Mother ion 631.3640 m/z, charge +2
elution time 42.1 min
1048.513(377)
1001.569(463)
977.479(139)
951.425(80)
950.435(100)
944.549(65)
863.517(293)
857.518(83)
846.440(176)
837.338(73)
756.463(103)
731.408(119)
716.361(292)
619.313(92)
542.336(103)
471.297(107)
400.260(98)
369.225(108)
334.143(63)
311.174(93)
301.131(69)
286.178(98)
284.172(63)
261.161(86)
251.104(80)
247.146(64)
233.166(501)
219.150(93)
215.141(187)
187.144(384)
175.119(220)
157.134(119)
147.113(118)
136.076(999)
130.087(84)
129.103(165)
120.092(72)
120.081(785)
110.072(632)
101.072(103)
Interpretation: FLGSTTLAAGPVK
Assignment confidence: high, 99%
Modified residues: none; Share of listed intensity explained: 36%; Backbone bonds with an ion: 8 of 12; Protein: D-arabinono-1,4-lactone oxidase (ALO1, P54783); Position in protein: 453-465; Neutral mass: 1260.713 Da; Specificity: one end was not made by the enzyme; Order not shown by the fragments: F1-L2, T6-L7, G10-V12
Fragment assignments: [(120.081, "Imm-F"), (129.103, "y1-H2O"), (130.087, "y1-NH3"), (147.113, "y1"), (233.166, "a2"), (261.161, "b2"), (286.178, "internal TLA"), (400.260, "y4"), (471.297, "y5"), (542.336, "y6"), (756.463, "y8"), (857.518, "y9"), (944.549, "y10"), (1001.569, "y11")]

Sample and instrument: The sample analysed here came from Saccharomyces cerevisiae. Peptides were produced with trypsin as the protease. The method of fragmentation was HCD.